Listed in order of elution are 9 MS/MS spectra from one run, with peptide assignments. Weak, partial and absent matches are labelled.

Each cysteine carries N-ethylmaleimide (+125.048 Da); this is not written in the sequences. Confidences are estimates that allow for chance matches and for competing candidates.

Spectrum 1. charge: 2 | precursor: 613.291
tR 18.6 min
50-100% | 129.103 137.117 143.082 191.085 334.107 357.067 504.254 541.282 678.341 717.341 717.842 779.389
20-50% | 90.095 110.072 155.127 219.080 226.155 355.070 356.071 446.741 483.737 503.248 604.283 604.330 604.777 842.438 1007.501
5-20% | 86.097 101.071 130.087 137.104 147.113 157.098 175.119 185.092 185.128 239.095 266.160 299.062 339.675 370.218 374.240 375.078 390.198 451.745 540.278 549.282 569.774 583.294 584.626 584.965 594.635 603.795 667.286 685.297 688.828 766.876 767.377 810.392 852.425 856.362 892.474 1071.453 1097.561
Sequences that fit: {"SMDLTHGNSQK(+8.01)": "99%"}
Formula: C42[13C]6H80N14[15N]2O19S
Matched peaks: 86.10 [imm. L/I], 101.07 [imm. Q], 110.07 [imm. H], 137.12 [y1-H2O], 155.13 [y1], 191.09 [a2], 219.08 [b2], 266.16 [y2-NH3], 334.11 [b3], 339.68 [y6++], 370.22 [y3], 390.20 [y7++], 446.74 [y8++], 504.25 [y9++], 541.28 [y5], 569.77 [y10++], 604.28 [precursor-H2O++], 604.78 [precursor-NH3++], 667.29 [b6-H2O], 678.34 [y6], 685.30 [b6], 779.39 [y7], 856.36 [b8], 892.47 [y8], 1007.50 [y9], 1071.45 [b10]

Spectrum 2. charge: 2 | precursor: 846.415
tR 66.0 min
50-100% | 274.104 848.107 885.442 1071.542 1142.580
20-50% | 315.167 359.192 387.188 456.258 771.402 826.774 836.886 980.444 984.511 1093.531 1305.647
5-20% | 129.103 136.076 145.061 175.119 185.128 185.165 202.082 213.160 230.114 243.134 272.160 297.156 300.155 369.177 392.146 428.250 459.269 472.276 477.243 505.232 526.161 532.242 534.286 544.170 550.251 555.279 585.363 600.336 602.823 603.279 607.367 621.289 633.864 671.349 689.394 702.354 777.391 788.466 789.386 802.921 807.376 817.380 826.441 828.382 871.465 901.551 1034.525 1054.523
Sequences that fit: {"SGELYASVNGNQISSR(+10.01)": "99%"}
Formula: C63[13C]6H112N18[15N]4O27
Matched peaks: 136.08 [imm. Y], 145.06 [b2], 185.13 [y1], 243.13 [EL internal], 272.16 [y2], 274.10 [b3], 300.16 [GEL internal], 359.19 [y3], 369.18 [b4-H2O], 387.19 [b4], 472.28 [y4], 532.24 [b5-H2O], 550.25 [b5], 600.34 [y5], 603.28 [b6-H2O], 621.29 [b6], 771.40 [y7], 789.39 [b8-H2O], 885.44 [y8], 984.51 [y9], 1054.52 [y10-NH3], 1071.54 [y10], 1142.58 [y11], 1305.65 [y12]

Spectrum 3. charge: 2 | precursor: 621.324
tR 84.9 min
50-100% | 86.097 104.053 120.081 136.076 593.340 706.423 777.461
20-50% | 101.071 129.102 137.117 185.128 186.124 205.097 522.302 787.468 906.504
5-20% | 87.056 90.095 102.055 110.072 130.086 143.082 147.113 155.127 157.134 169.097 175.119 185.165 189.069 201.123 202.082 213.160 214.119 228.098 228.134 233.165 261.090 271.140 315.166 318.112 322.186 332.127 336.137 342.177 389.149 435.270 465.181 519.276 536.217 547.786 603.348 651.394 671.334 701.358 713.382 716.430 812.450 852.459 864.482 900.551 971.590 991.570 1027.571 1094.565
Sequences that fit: {"FGMEAIASLHR(+10.01)": "99%"}
Formula: C48[13C]6H86N12[15N]4O15S
Matched peaks: 86.10 [imm. L/I], 102.06 [imm. E], 104.05 [imm. M], 110.07 [imm. H], 120.08 [imm. F], 185.13 [y1], 189.07 [GM internal], 201.12 [SL internal], 205.10 [b2], 261.09 [ME internal], 318.11 [GME internal], 322.19 [y2], 332.13 [MEA internal], 336.14 [b3], 389.15 [GMEA internal], 435.27 [y3], 465.18 [b4], 519.28 [y9++], 522.30 [y4], 536.22 [b5], 547.79 [y10++], 593.34 [y5], 706.42 [y6], 777.46 [y7], 906.50 [y8], 1094.57 [y10]

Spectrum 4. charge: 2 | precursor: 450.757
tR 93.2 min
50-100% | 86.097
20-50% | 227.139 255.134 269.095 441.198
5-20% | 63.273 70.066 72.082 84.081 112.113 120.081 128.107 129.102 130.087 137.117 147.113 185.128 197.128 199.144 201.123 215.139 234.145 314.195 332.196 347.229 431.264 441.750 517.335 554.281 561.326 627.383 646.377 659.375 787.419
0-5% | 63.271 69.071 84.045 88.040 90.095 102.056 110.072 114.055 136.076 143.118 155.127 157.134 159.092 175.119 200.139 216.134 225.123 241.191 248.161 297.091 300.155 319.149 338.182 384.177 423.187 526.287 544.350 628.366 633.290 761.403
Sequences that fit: {"(+26.02)-IDEGLLSK": "90%"}
Matched peaks: 84.05 [imm. E-H2O], 84.08 [imm. K-NH3], 86.10 [imm. L/I], 88.04 [imm. D], 102.06 [imm. E], 112.11 [a1], 129.10 [y1-H2O], 130.09 [y1-NH3], 147.11 [y1], 201.12 [LS internal], 216.13 [y2-H2O], 227.14 [a2], 234.15 [y2], 255.13 [b2], 300.16 [EGL internal], 347.23 [y3], 384.18 [b3], 423.19 [b4-H2O], 441.20 [b4], 441.75 [precursor-H2O++], 517.34 [y5], 526.29 [a5], 554.28 [b5], 628.37 [y6-H2O], 646.38 [y6], 761.40 [y7]

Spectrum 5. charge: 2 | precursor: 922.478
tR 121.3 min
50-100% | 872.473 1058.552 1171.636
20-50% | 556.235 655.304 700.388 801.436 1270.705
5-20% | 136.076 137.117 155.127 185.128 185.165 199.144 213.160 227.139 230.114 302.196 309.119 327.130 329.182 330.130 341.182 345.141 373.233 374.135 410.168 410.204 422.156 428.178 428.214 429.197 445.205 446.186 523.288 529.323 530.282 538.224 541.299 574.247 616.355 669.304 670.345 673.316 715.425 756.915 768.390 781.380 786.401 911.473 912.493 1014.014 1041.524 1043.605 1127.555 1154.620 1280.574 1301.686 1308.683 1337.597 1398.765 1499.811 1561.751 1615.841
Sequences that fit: {"ESQTQVIWATGLNNFK(+8.01)": "99%"}
Formula: C76[13C]6H126N20[15N]2O26
Matched peaks: 137.12 [y1-H2O], 155.13 [y1], 185.17 [VI-CO internal], 213.16 [VI internal], 230.11 [QT internal], 302.20 [y2], 327.13 [b3-H2O], 329.18 [TQV internal], 345.14 [b3], 428.18 [b4-H2O], 445.21 [SQTQ internal], 446.19 [b4], 530.28 [y4], 556.24 [b5-H2O], 574.25 [b5], 655.30 [b6-H2O], 673.32 [b6], 700.39 [y6], 768.39 [b7-H2O], 786.40 [b7], 801.44 [y7], 872.47 [y8], 1041.52 [y9-NH3], 1058.55 [y9], 1154.62 [y10-NH3], 1171.64 [y10], 1270.71 [y11], 1398.77 [y12], 1499.81 [y13]

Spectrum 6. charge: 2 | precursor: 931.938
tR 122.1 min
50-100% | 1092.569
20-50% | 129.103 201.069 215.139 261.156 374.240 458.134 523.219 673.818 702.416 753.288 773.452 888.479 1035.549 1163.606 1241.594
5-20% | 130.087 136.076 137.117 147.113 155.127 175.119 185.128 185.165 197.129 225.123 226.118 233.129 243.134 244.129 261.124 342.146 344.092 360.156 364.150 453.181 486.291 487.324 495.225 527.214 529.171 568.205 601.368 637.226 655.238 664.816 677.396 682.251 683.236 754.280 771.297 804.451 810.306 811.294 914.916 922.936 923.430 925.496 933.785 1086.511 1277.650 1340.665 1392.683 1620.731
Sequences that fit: {"Q(+0.98)LCDNAGFDATNILNK": "95%"}
Formula: C79H123N21O29S
Matched peaks: 129.10 [y1-H2O], 130.09 [y1-NH3], 147.11 [y1], 215.14 [a2], 225.12 [b2-H2O], 243.13 [b2], 244.13 [y2-NH3], 261.16 [y2], 342.15 [LC internal], 344.09 [CD internal], 374.24 [y3], 453.18 [b3-H2O], 458.13 [CDN internal], 487.32 [y4], 529.17 [CDNA internal], 568.21 [b4-H2O], 601.37 [y5], 682.25 [b5-H2O], 683.24 [b5-NH3], 702.42 [y6], 753.29 [b6-H2O], 771.30 [b6], 773.45 [y7], 810.31 [b7-H2O], 811.29 [b7-NH3], 888.48 [y8], 922.94 [precursor-H2O++], 923.43 [precursor-H2O++ isotope], 1035.55 [y9], 1092.57 [y10], 1163.61 [y11], 1277.65 [y12], 1392.68 [y13], 1620.73 [y14]

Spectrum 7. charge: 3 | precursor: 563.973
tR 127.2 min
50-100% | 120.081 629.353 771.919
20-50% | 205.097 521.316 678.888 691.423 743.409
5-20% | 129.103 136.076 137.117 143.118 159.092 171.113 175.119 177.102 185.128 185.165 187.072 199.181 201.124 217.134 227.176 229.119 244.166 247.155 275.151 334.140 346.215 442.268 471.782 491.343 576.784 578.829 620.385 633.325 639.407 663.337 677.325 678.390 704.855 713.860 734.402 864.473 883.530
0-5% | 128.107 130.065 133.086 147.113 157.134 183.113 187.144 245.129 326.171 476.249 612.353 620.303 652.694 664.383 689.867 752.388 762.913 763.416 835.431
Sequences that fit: {"ILWQALENGVSAYPK as its M+1 isotope": "40%"}
Matched peaks: 129.10 [y1-H2O], 136.08 [imm. Y], 147.11 [y1], 159.09 [imm. W], 199.18 [a2], 227.18 [b2], 244.17 [y2], 612.35 [b5], 835.43 [y8]

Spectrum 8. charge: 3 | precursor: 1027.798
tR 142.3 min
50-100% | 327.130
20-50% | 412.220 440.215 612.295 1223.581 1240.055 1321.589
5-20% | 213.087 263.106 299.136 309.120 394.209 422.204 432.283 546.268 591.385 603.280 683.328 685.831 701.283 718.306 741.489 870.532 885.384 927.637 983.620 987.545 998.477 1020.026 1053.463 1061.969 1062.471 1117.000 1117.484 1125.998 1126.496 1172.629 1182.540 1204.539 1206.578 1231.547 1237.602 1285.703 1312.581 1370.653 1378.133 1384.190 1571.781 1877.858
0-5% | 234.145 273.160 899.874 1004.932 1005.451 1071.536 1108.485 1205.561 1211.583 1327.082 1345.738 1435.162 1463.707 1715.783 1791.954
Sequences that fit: {"(+26.02)-EGNLYDIQNMYENTFPQISDHHFDK": "90%"}
Matched peaks: 213.09 [b2], 299.14 [a3], 309.12 [b3-H2O], 327.13 [b3], 412.22 [a4], 422.20 [b4-H2O], 440.22 [b4], 546.27 [y4], 603.28 [b5], 612.30 [y10++], 683.33 [y5], 685.83 [y11++], 701.28 [b6-NH3], 718.31 [b6], 885.38 [y7], 998.48 [y8], 1053.46 [y17-NH3++], 1061.97 [y17++], 1062.47 [y17++ isotope], 1117.00 [y18-H2O++], 1117.48 [y18-NH3++], 1126.00 [y18++], 1126.50 [y18++ isotope], 1182.54 [y19++], 1204.54 [b10], 1223.58 [y10], 1231.55 [y20-NH3++], 1240.06 [y20++], 1312.58 [y21-H2O++], 1321.59 [y21++], 1370.65 [y11], 1378.13 [y22++], 1435.16 [y23++], 1877.86 [y15]

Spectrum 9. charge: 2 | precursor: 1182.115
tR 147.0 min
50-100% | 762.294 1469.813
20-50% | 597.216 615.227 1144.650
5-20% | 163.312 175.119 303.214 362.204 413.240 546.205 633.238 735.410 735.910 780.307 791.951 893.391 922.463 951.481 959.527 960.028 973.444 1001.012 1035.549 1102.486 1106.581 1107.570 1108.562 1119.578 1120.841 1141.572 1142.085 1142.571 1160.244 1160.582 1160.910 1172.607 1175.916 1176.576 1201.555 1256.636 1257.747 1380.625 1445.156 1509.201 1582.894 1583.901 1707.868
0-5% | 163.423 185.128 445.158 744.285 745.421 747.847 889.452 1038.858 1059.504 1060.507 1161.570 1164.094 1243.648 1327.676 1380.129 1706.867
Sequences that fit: {"SLADVVAHEIAHSWTGNLVTNK as its M+1 isotope": "90%"}
Formula: C104H164N30O33
Matched peaks: 362.20 [y3], 745.42 [y7], 889.45 [y16++], 922.46 [b9], 951.48 [b18++], 1001.01 [b19++], 1035.55 [b10], 1106.58 [b11], 1108.56 [b21++], 1119.58 [y10], 1172.61 [precursor-H2O++], 1243.65 [b12], 1256.64 [y11], 1327.68 [y12], 1706.87 [y15], 1707.87 [y15 isotope]

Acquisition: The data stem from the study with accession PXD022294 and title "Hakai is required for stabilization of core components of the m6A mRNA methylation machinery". Species: Drosophila melanogaster. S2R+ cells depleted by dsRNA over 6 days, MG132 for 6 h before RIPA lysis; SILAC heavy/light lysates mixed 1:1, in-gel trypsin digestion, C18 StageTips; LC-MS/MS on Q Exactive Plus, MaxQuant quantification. Experimental condition: strain: S2R+; material: cells; silac mix: Hakai knockdown (heavy) vs lacZ control knockdown (light), forward. The proteins had been digested by trypsin. Acquisition: HCD on Q Exactive Plus.